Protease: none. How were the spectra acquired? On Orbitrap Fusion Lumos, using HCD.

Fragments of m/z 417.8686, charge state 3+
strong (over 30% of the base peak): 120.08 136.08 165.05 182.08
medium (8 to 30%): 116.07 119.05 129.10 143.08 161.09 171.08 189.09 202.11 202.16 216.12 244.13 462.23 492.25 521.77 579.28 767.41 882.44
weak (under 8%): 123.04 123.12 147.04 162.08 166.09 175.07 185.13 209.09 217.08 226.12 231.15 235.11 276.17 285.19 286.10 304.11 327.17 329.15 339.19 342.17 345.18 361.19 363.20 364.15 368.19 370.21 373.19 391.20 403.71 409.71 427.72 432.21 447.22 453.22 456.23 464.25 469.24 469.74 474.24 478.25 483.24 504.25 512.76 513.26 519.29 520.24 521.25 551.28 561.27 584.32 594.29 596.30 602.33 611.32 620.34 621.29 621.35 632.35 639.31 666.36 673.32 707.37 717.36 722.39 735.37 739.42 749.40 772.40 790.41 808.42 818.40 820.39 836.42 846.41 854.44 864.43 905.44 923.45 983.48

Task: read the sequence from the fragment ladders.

Precursor m/z 417.8686, charge 3+, neutral mass 1250.584 Da.

Here is the y series, read from the C-terminus and starting from water plus a proton (19.018):
y1 182.08: +163.06 = Y
y2 329.15: +147.07 = F
y ion 673.32: +344.17 = a gap (residues unknown)
y ion 820.39: +147.07 = F
Subtract the last y ion from the whole peptide (MH+): 431.20 = a gap (residues unknown)

b series, N-terminal end first, starting from the mass of a proton (1.007):
b2 189.09: +188.08 = tentatively S + T, order unknown
b3 304.11: +115.02 = D
b4 432.21: +128.10 = K
b5 579.28: +147.07 = F
b6 707.37: +128.09 = K
b7 808.42: +101.05 = T
b8 923.45: +115.03 = D
Delta mass, final b ion to full peptide (MH+ minus water): 310.13 = tentatively F + Y, order unknown

Together the steps give {188.08}DKFKTDFY, with each open stretch written as its mass.

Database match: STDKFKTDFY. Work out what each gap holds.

ST accounts for the 188.08 gap (calc. 188.080).
Total: 1250.582 Da calculated, 1250.584 Da from the precursor.

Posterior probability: 99%
Identified fragments: 120.08: imm F | 136.08: imm Y | 161.09: a2 | 171.08: b2-H2O | 182.08: y1 | 189.09: b2 | 286.10: b3-H2O | 304.11: b3 | 327.17: internal TDK-H2O | 329.15: y2 | 345.18: internal TDK | 364.15: internal TDF | 391.20: internal DKF | 432.21: b4 | 453.22: b8-H2O 2+ | 462.23: b8 2+ | 492.25: internal TDKF | 519.29: internal DKFK | 551.28: a5 | 561.27: b5-H2O | 579.28: b5 | 673.32: y5 | 707.37: b6 | 790.41: b7-H2O | 808.42: b7 | 820.39: y6 | 905.44: b8-H2O | 923.45: b8